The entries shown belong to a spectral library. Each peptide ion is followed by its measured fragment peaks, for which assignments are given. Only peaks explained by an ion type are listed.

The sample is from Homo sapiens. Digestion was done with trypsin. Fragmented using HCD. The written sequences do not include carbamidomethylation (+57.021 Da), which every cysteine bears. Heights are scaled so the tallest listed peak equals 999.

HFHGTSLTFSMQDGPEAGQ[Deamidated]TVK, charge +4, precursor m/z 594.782
(110.0721,114) H immonium
(120.0815,564) F immonium
(147.1134,163) y1
(155.0821,119) internal-GP
(227.1034,187) internal-PE
(244.0940,211) internal-QD
(260.1080,116) internal-MQ
(285.1354,146) b2
(325.1472,139) b6-H2O++
(334.1525,138) b6++
(347.2303,178) y3
(381.6889,156) b7-H2O++
(390.6942,209) b7++
(404.1846,142) b3-H2O
(415.7184,567) y8++
(432.2131,759) b8-H2O++
(441.2188,538) b8++
(505.7480,374) b9-H2O++
(514.7537,211) b9++
(533.2967,594) y5
(549.2643,999) b10-H2O++
(558.2697,604) b10++
(604.3333,692) y6
(667.2983,117) b6
(715.3669,190) y7-H2O
(733.3765,374) y7
(762.3711,128) b7-H2O
(780.3798,209) b7
(830.4297,544) y8
(863.4193,363) b8-H2O
(881.4322,165) b8
(887.4512,406) y9
(984.4684,147) y10-H2O
(1002.4786,438) y10
(1097.5237,163) b10-H2O
(1113.5167,116) y11-NH3
Chance of being right: 99%